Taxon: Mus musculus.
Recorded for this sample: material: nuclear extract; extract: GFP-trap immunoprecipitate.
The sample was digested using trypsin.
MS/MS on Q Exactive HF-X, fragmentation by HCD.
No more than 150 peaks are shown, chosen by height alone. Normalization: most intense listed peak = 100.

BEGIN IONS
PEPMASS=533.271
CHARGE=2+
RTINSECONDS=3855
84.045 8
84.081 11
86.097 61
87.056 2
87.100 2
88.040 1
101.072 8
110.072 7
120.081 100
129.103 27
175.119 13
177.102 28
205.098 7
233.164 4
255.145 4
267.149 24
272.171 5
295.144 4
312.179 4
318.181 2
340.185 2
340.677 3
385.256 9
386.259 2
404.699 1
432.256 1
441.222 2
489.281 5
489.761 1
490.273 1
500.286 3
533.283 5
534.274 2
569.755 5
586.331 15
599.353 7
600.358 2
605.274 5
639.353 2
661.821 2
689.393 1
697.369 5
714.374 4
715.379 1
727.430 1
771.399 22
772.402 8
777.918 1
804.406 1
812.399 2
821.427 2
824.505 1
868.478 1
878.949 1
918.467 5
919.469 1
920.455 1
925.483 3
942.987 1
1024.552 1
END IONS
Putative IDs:
1. FFGDVDIPR (99%)
Mods: none
Chemical formula: C50H72N12O14
Monoisotopic mass: 1064.5291 Da
Protein match: DEP domain-containing protein 7 (Depdc7, Q91WS7)
Position in protein: 84-92
Measured neutral mass: 1064.527 Da
Order taken from the database: none
What each peak is: Imm-L/I (86.097), Imm-L/I isotope (87.100), Imm-D (88.040), Imm-F (120.081), y1 (175.119), int. FG-CO (177.102), int. FG (205.098), y2-NH3 (255.145), a2 (267.149), y2 (272.171), b2 (295.144), y3 (385.256), y3 isotope (386.259), y4 (500.286), y5 (599.353), y5 isotope (600.358), y6 (714.374), y6 isotope (715.379), y7 (771.399), y7 isotope (772.402), y8 (918.467), y8 isotope (919.469)